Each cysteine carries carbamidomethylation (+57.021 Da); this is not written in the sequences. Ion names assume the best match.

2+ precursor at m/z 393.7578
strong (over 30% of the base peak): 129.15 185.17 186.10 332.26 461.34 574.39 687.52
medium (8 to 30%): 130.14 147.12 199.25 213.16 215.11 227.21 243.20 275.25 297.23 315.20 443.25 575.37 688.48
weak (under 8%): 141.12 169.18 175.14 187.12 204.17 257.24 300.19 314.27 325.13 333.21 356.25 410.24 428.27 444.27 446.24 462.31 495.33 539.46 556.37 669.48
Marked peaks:
185.17	a2
129.15	y1-18
574.39	y5
332.26	y3
461.34	y4
687.52	y6
213.16	b2
443.25	y4-18
147.12	y1
275.25	y2
575.37	y5 isotope
315.20	y3-17
688.48	y6 isotope
314.27	y3-18
462.31	y4 isotope
257.24	y2-18
669.48	y6-18
495.33	b5-17
556.37	y5-18
Top hit: VLLEGKK (confident)
Modifications: none
Calculated mass: 785.5011 Da
Mass error: -0.1 ppm
Share of listed intensity explained: 70%
Bonds covered: 6 of 6
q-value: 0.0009
Precursor neutral mass: 785.501 Da
Order not fixed by the main ion series: none

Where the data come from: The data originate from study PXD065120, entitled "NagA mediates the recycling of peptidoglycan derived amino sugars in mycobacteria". The sample was prepared from Mycolicibacterium smegmatis. The digestion used trypsin. Tandem mass spectra were obtained on Orbitrap Fusion. Fragment tolerance: 0.5 m/z.